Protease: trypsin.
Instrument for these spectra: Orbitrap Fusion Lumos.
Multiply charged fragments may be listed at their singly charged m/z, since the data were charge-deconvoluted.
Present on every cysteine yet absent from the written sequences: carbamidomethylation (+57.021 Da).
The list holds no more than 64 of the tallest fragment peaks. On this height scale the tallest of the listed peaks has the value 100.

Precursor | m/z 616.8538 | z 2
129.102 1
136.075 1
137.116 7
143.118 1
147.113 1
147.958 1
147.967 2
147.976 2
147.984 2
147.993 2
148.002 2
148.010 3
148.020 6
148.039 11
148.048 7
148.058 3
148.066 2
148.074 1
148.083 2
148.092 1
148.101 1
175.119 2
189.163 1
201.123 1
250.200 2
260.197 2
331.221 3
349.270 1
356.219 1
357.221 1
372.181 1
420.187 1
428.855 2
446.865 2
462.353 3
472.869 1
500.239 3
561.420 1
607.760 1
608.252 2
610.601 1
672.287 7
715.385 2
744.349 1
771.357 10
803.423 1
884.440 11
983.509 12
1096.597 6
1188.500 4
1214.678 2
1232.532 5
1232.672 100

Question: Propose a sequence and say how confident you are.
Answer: K[Label:13C(6)15N(2)]LVIVGDGACGK[Label:13C(6)15N(2)]
Assignment confidence: 0.99
Lower-ranked matches: -

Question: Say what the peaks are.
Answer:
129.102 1 ?
136.075 1 ?
137.116 7 y1-H2O+
143.118 1 ?
147.113 1 ?
147.958 1 ?
147.967 2 ?
147.976 2 ?
147.984 2 ?
147.993 2 ?
148.002 2 ?
148.010 3 ?
148.020 6 ?
148.039 11 ?
148.048 7 ?
148.058 3 ?
148.066 2 ?
148.074 1 ?
148.083 2 ?
148.092 1 ?
148.101 1 ?
175.119 2 ?
189.163 1 ?
201.123 1 ?
250.200 2 b2+
260.197 2 ?
331.221 3 ?
349.270 1 b3+
356.219 1 ?
357.221 1 ?
372.181 1 y3+
420.187 1 ?
428.855 2 ?
446.865 2 ?
462.353 3 b4+
472.869 1 ?
500.239 3 y5+
561.420 1 b5+
607.760 1 ?
608.252 2 ?
610.601 1 ?
672.287 7 y7+
715.385 2 ?
744.349 1 ?
771.357 10 y8+
803.423 1 ?
884.440 11 y9+
983.509 12 y10+
1096.597 6 y11+
1188.500 4 ?
1214.678 2 ?
1232.532 5 ?
1232.672 100 ?